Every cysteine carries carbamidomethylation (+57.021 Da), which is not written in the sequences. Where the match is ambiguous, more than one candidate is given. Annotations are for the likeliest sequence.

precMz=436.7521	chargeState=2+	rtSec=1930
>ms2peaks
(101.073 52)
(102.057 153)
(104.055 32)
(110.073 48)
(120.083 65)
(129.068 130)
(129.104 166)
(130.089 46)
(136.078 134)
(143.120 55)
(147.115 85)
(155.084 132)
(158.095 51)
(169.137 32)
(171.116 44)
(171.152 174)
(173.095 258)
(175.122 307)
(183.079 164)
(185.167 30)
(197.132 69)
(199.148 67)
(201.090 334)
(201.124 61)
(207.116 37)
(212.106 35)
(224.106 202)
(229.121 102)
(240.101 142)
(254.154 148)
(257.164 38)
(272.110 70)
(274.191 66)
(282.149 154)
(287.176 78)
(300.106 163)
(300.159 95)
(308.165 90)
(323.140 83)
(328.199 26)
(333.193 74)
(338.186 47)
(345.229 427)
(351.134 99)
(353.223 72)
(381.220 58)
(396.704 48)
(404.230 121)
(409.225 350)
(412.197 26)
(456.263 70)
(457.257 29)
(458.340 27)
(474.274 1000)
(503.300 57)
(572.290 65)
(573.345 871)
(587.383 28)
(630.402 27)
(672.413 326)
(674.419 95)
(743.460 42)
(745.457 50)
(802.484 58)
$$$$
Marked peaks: 175.122 [y1], 274.191 [y2], 345.229 [y3], 474.274 [y4], 573.345 [y5], 287.176 [y5^2+], 672.413 [y6], 201.090 [b2], 300.159 [b3], 158.095 [y1-NH3], 257.164 [y2-NH3], 328.199 [y3-NH3], 456.263 [y4-H2O], 183.079 [b2-H2O], 282.149 [b3-H2O], 381.220 [b4-H2O], 102.057 [a1], 173.095 [a2], 143.120 [internal AV-CO], 171.116 [internal AV], 171.152 [internal VV-CO], 199.148 [internal VV], 201.124 [internal VE-CO], 229.121 [internal VE]
Likeliest peptide: EAVVEAVR
P(correct): 99%
Could also be: none close
Mods: none
Mass error: +15.2 ppm
Backbone bonds with an ion: 6 of 7
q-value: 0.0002
Organism: Brochothrix thermosphacta
Residues the ladder does not order: E1-A2

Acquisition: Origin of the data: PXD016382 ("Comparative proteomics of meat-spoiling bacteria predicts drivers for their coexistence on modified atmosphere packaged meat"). Sample details: material: bacterial cells; medium: meat simulation medium; time: exponential growth phase. Peptides were generated by digestion with trypsin. Note that the data were acquired on Q Exactive HF-X with HCD fragmentation.